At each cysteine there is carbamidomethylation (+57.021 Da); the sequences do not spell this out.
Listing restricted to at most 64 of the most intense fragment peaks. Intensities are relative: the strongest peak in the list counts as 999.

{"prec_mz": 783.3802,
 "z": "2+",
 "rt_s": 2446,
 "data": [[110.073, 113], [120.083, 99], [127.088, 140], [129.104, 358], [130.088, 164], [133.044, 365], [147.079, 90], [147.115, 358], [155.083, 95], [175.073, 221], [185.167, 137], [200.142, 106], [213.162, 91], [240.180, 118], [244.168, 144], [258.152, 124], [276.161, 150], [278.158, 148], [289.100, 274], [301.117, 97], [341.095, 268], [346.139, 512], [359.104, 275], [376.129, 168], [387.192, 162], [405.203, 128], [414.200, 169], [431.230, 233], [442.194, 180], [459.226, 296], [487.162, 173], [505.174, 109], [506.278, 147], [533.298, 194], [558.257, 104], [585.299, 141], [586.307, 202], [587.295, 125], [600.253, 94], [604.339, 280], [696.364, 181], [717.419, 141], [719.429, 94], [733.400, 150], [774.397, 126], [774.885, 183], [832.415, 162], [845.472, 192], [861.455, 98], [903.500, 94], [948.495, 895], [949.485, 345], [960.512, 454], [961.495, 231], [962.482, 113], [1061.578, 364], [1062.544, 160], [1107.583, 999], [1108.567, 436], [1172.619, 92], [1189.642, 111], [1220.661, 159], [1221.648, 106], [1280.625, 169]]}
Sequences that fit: {"ESCQISQNLDIMK": 0.99}
Chemical formula: C63H108N18O24S2; Calculated monoisotopic mass: 1564.7225 Da; Precursor error: +14.9 ppm; Bonds covered: 8 of 12; Protein: Cordon-bleu protein-like 1 (COBLL1, Q53SF7)
Matched peaks: 147.115 [y_1], 278.158 [y_2], 506.278 [y_4], 733.400 [y_6], 861.455 [y_7], 431.230 [y_7++], 948.495 [y_8], 1061.578 [y_9], 1189.642 [y_10], 505.174 [b_4], 129.104 [y_1-H2O], 130.088 [y_1-NH3], 1172.619 [y_10-NH3], 586.307 [y_10-H2O++], 359.104 [b_3-H2O], 487.162 [b_4-H2O], 600.253 [b_5-H2O], 133.044 [imm(C(cam))]

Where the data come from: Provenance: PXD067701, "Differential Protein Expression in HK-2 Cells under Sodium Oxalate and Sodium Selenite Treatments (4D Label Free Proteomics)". The sample comes from Homo sapiens. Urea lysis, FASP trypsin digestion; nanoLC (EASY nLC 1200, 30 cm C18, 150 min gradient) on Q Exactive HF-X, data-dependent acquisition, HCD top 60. Sample conditions: strain: HK-2; material: cells. Proteolysis: trypsin. Ion dissociation was performed by HCD.